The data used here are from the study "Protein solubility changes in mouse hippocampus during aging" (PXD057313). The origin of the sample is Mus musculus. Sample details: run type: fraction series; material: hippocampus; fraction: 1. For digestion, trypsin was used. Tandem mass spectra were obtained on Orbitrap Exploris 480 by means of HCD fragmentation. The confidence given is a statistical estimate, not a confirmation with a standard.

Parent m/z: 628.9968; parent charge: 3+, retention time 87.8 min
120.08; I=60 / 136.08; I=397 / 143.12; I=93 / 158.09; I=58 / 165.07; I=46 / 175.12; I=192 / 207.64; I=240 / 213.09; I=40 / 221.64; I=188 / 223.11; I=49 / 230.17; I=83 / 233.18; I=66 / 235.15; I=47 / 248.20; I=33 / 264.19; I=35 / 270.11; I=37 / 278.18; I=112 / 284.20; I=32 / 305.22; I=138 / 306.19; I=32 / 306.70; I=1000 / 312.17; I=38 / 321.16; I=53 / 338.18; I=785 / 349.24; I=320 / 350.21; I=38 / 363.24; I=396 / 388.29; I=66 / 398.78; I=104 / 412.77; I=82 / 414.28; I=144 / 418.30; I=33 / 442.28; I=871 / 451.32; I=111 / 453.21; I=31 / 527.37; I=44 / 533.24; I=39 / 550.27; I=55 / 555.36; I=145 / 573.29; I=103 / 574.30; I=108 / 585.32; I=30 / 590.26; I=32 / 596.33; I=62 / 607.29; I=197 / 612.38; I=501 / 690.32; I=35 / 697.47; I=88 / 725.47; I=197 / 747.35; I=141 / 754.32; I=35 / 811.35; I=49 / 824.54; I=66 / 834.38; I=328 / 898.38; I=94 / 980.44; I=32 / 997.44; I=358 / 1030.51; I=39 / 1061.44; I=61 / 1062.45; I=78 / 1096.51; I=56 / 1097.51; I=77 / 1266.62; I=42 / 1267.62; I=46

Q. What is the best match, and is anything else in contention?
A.
1) (tmtpro)-HIGLVYSGM(ox)GPDYR (99%)

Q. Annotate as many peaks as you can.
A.
Y immonium	136.08
y1-NH3	158.09
y1	175.12
internal PD	213.09
b1 2+	221.64
internal GPD	270.11
b2 2+	278.18
internal IGL	284.20
cleaved tag	305.22
b3 2+	306.70
y2-NH3	321.16
y2	338.18
b4 2+	363.24
b5 2+	412.77
a1	414.28
b1	442.28
y3	453.21
a2	527.37
y4-NH3	533.24
y4	550.27
b2	555.36
y5-NH3	590.26
y5	607.29
b3	612.38
y6-CH4SO	690.32
a4	697.47
b4	725.47
y7-CH4SO	747.35
y6	754.32
y7	811.35
b5	824.54
y8-CH4SO	834.38
y8	898.38
y9-CH4SO	997.44
y9	1061.44
y9 M+1	1062.45
y10-CH4SO	1096.51
y12-CH4SO	1266.62
y12-CH4SO M+1	1267.62

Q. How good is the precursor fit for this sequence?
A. The calculated m/z is 628.9914, so the error is +8.5 ppm.

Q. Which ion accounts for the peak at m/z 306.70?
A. The peak at m/z 306.70 comes from b3 2+, that is, the first 3 residues (HIG), charge 2+.

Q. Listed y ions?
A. y1, y2, y3, y4, y5, y6, y7, y8 and y9.

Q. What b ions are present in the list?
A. b1, b2, b3, b4 and b5.